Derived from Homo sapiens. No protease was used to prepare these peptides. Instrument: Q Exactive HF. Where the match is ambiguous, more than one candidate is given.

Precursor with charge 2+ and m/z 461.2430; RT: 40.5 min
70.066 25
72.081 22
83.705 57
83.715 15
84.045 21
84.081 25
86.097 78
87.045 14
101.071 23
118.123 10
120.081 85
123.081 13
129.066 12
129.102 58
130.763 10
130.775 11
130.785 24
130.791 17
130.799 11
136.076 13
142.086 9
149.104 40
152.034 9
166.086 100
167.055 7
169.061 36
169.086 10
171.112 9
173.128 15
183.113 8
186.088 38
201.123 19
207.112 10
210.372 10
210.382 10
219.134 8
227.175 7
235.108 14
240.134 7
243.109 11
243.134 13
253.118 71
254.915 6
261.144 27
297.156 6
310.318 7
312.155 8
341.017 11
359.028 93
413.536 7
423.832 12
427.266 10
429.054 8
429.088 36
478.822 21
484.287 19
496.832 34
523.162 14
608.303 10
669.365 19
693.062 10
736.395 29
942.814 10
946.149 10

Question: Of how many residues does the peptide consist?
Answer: Peptide length = 9 residues.

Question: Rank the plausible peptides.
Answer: GQKLGGQSF
Probability: 99%
Lower-ranked matches: nothing close

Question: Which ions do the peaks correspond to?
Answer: {"84.05": "imm(Q-NH3)", "84.08": "imm(K-NH3)", "86.10": "imm(L/I)", "101.07": "imm(Q)", "120.08": "imm(F)", "166.09": "y1", "169.06": "b2-NH3", "186.09": "b2", "235.11": "y2-H2O", "243.11": "int GGQ", "253.12": "y2", "297.16": "b3-NH3", "427.27": "b4", "484.29": "b5", "608.30": "y6", "669.37": "b7", "736.40": "y7"}

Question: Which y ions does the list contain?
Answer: y1, y2, y6 and y7.

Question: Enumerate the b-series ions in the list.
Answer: b2, b4, b5 and b7.

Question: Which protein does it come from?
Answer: KICSTOR subunit 2 (KICS2, Q96MD2), residues 75 to 83.

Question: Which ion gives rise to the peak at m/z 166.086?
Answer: m/z 166.086 is due to y1, that is, the last residue (F), charge 1+.